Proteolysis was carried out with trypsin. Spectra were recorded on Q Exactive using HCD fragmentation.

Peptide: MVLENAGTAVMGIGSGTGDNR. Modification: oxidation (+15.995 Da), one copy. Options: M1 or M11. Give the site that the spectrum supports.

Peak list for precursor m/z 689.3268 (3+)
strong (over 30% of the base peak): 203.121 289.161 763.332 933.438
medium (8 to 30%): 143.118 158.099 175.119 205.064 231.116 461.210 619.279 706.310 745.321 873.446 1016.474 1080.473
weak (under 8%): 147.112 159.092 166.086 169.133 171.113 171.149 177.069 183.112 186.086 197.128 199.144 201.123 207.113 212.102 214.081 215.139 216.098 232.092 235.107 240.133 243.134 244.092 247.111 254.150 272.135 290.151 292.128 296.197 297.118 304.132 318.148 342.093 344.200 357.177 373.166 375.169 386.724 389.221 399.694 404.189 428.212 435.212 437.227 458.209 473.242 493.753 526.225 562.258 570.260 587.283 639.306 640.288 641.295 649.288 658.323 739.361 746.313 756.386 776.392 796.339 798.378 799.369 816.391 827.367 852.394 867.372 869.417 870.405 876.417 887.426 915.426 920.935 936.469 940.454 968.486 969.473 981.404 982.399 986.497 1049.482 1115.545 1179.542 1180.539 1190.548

Localized to M11: MVLENAGTAVM[Oxidation]GIGSGTGDNR. b2 at 231.116, b9 at 887.426 and y11 at 1080.473: consistent with M11, not with M1.

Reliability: secure
Labelled peaks: y8 at 763.33 | y2 at 289.16 | a2 at 203.12 | y10 at 933.44 | b2 at 231.12 | y6 at 619.28 | y7 at 706.31 | y11 at 1080.47 | y8-H2O at 745.32 | internal M[Oxidation]G at 205.06 | y1 at 175.12 | y11-CH4SO at 1016.47 | y4 at 461.21 | internal AV-CO at 143.12 | internal AVM[Oxidation] at 318.15 | b9 at 887.43 | b9-NH3 at 870.41 | y9 at 876.42 | internal LE at 243.13 | y5 at 562.26 | b3 at 344.20 | internal GTG at 216.10 | y8-NH3 at 746.31 | y2-NH3 at 272.14 | b10 at 986.50 | b9-H2O at 869.42 | b8-H2O at 798.38 | y12 at 1179.54 | internal LE-CO at 215.14 | y10-H2O at 915.43 | internal LEN at 357.18 | b8-NH3 at 799.37 | internal AV at 171.11 | internal M[Oxidation]G-CO at 177.07 | b4 at 473.24 | b10-NH3 at 969.47 | y8-H2O++ at 373.17 | internal VM[Oxidation]G at 304.13 | b6-NH3 at 641.30 | y12-CH4SO at 1115.55 | internal VM[Oxidation] at 247.11 | b6 at 658.32 | b8 at 816.39 | internal LENA at 428.21 | y3 at 404.19 | b5 at 587.28 | b10-H2O at 968.49 | b12 at 1190.55 | internal EN at 244.09 | internal AVM[Oxidation]G at 375.17 | b5-NH3 at 570.26 | internal NA at 186.09